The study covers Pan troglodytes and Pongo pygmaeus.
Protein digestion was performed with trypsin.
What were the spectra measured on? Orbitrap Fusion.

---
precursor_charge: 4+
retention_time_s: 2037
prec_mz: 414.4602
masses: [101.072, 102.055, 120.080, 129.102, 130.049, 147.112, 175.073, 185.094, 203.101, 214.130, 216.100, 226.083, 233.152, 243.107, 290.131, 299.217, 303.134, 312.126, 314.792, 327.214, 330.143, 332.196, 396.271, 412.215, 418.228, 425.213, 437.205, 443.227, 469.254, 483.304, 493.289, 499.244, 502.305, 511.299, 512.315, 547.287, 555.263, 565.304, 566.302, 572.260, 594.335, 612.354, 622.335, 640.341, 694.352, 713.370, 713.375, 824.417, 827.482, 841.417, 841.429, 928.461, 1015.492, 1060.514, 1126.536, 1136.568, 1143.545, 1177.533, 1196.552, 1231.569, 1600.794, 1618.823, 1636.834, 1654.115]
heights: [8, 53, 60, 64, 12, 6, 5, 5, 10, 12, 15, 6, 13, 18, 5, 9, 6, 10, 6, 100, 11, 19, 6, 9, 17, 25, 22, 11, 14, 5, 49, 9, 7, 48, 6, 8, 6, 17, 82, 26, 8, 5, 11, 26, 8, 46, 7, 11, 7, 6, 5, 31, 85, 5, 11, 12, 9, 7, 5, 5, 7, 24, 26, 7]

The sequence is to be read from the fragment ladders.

The precursor, m/z 414.4602 with charge state 4+, has neutral mass 1653.812 Da.

With water plus a proton (19.018) as the starting point, the y ladder from the C-terminus reads:
y1 147.112: +128.094 = K
y3 332.196: +185.084 = possibly A + N, or G + Q (order not shown)
y4 469.254: +137.058 = H
y5 566.302: +97.048 = P
y6 713.375: +147.073 = F
y7 841.429: +128.054 = Q
y8 928.461: +87.032 = S
y9 1015.492: +87.031 = S
y11 1231.569: +216.077 = possibly D + T, or E + S (order not shown)
Whole peptide (MH+) minus the last y ion: 423.25 = a gap (residues unknown)

The b ladder begins at 1.007 (a proton) and is read from the N-terminus:
b2 214.130: +213.123 = possibly G + R, or N + V (order not shown)
b3 327.214: +113.084 = L/I
b5 511.299: +184.085 = possibly P + S (order not shown)
b6 640.341: +129.042 = E

Joining the ladders at b 327.214 and y 1231.569: 97.04 = P
Joining the ladders at b 511.299 and y 1231.569: 87.04 = S

Partial sequence: <gap 213.123>LPSESSQFPH<gap 185.084>K. L = Leu or Ile.

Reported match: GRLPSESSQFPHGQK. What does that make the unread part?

213.123 Da is GR, whose residues add up to 213.123.
185.084 Da is GQ, whose residues add up to 185.080.
Calculated mass 1653.822 Da; observed 1653.812 Da.

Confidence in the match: 99%
Peak identities: {"327.214": "b3", "1015.492": "y9", "566.302": "y5", "129.102": "y1-H2O", "120.080": "imm. F", "102.055": "imm. E", "493.289": "b5-H2O", "511.299": "b5", "928.461": "y8", "640.341": "b6", "332.196": "y3", "216.100": "internal-SQ", "469.254": "y4", "214.130": "b2", "824.417": "y7-NH3", "1126.536": "y10-H2O", "622.335": "b6-H2O", "299.217": "a3", "499.244": "y9-H2O 2+", "101.072": "imm. Q", "713.375": "y6", "147.112": "y1", "841.429": "y7", "1231.569": "y11", "483.304": "a5", "185.094": "internal-PS", "175.073": "internal-SS"}